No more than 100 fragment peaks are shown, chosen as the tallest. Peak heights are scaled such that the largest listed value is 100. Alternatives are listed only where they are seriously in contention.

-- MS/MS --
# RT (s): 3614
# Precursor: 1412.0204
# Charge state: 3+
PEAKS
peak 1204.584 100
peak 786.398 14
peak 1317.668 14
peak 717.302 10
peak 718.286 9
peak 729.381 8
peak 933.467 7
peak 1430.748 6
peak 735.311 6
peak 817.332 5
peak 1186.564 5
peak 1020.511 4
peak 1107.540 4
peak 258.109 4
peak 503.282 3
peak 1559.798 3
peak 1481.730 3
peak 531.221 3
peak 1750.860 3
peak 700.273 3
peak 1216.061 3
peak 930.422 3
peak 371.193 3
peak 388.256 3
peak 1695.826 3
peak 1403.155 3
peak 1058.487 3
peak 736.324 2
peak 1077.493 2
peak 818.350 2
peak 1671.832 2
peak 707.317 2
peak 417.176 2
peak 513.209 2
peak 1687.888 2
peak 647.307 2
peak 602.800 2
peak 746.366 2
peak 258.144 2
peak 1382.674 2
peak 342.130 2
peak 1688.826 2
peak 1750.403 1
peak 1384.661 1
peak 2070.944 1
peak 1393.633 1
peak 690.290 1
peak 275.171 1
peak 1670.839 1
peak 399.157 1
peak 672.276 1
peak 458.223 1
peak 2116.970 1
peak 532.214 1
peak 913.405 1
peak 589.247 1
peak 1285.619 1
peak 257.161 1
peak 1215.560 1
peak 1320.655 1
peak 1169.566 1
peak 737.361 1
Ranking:
1. EFGTNWPVYM[Oxidation]TKPDGTYIVMTVQELLPSSFGPEDLQK | moderate
2. EFGTNWPVYMTKPDGTYIVM[Oxidation]TVQELLPSSFGPEDLQK | very weak
Protein: Cytidine deaminase (CDA, P32320); Species: Homo sapiens; Measured neutral mass: 4233.039 Da
What each peak is, taking the likeliest candidate:
275.171 → y2
388.256 → y3
503.282 → y4
729.381 → y6
786.398 → y7
933.467 → y8
1020.511 → y9
1107.540 → y10
1204.584 → y11
602.800 → y11^2
1317.668 → y12
1430.748 → y13
1559.798 → y14
1382.674 → y25^2
735.311 → b6
2116.970 → b18
257.161 → y2-H2O
258.144 → y2-NH3
1186.564 → y11-H2O
1670.839 → y15-NH3
417.176 → b4-H2O
531.221 → b5-H2O
717.302 → b6-H2O
718.286 → b6-NH3
1215.560 → b21-H2O^2
1216.061 → b21-NH3^2
1393.633 → b24-H2O^2
707.317 → a6
258.109 → internal QE
342.130 → internal PED
371.193 → internal QEL
458.223 → internal TVQE
647.307 → internal PDGTYI
1671.832 → y15-NH3 13C

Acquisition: Source species: Homo sapiens. Digestion: trypsin. The experiment used HCD for fragmentation.